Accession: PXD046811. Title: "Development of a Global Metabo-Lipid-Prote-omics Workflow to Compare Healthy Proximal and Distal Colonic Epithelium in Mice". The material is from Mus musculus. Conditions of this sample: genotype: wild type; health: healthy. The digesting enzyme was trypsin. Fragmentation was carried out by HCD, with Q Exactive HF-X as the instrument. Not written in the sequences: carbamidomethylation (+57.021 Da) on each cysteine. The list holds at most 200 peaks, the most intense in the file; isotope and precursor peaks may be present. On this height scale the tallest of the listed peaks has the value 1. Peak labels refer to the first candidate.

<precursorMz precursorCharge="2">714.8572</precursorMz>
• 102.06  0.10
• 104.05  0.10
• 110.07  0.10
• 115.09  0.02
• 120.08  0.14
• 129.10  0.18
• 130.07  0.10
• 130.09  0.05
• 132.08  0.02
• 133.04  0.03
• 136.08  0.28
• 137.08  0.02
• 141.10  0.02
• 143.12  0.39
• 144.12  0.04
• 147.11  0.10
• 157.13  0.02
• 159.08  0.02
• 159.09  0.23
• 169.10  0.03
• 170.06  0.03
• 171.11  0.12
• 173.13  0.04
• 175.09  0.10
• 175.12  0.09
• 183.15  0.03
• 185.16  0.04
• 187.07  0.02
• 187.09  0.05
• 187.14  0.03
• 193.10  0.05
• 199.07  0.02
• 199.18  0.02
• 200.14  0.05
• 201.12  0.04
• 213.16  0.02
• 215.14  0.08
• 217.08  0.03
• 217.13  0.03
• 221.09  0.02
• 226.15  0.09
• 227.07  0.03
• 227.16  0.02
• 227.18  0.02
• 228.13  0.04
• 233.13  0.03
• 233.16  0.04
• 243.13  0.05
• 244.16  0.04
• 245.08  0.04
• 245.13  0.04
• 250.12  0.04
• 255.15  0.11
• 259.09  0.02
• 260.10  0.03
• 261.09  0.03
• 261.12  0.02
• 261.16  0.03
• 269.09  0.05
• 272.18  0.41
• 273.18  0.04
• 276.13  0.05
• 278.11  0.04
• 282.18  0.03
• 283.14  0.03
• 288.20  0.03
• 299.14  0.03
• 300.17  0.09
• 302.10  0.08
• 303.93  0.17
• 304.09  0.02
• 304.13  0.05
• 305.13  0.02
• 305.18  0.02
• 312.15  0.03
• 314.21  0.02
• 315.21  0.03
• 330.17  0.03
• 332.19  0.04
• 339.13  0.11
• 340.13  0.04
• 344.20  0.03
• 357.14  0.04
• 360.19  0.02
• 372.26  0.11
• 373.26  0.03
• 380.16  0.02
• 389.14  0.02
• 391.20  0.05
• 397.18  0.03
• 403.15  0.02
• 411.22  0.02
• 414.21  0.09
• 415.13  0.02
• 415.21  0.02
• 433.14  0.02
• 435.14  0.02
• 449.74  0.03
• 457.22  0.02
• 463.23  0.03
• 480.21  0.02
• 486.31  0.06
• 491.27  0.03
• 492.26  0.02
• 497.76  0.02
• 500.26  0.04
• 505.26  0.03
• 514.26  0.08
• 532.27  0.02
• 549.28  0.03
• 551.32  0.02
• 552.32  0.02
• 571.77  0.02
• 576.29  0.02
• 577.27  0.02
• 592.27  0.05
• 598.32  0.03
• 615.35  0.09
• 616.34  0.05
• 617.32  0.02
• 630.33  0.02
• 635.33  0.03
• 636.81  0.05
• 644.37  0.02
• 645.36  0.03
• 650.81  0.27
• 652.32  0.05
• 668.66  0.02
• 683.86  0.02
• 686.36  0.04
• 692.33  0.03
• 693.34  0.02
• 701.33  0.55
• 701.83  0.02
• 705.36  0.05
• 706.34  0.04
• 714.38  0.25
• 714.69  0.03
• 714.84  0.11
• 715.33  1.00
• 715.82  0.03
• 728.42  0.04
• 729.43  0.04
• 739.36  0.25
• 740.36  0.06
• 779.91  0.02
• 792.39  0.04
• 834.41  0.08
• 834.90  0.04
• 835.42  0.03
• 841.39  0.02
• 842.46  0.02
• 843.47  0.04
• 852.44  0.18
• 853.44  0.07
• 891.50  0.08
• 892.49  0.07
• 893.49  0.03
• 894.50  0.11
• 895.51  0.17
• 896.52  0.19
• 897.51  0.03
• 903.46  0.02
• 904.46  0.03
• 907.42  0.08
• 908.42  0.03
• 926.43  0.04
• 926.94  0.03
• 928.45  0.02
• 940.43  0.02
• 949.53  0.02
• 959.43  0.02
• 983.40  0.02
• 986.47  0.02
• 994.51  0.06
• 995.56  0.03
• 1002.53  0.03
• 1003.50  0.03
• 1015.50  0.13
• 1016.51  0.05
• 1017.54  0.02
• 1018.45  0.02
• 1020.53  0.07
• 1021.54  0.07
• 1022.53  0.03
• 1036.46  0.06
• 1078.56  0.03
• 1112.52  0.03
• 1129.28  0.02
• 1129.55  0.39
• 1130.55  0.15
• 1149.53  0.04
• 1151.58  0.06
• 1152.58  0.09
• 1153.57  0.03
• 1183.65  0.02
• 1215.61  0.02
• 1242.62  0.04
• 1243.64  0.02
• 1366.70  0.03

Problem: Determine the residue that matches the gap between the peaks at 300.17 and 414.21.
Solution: The distance between the peaks is 114.04, which fits the residue mass of asparagine (N), 114.04.

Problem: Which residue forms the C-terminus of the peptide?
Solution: Residue: arginine (R).

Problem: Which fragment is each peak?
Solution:
272.18,a2
1129.55,y9
136.08,imm Y
739.36,y6
159.09,imm W
852.44,y7
1130.55,y9+i
120.08,imm F
1015.50,y8
300.17,b2
175.12,y1
414.21,b3
853.44,y7+i
740.36,y6+i
652.32,y5
1016.51,y8+i
391.20,int INY
1242.62,y10
706.34,precursor-NH3^2
273.18,a2+i
133.04,imm C(cam)
1112.52,y9-NH3
505.26,y4
397.18,b3-NH3
288.20,y2
415.21,b3+i
137.08,imm Y+i

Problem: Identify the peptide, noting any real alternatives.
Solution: {"WINYISFCGLR": 0.99}

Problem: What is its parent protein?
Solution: Phospholipase D1 (Pld1, Q9Z280), residues 869 to 879.

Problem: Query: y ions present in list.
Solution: y1, y2, y4, y5, y6, y7, y8, y9 and y10.

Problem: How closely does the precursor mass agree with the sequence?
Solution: We calculate m/z 714.8583, so the error is -1.5 ppm.

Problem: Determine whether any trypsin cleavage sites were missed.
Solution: Zero missed sites.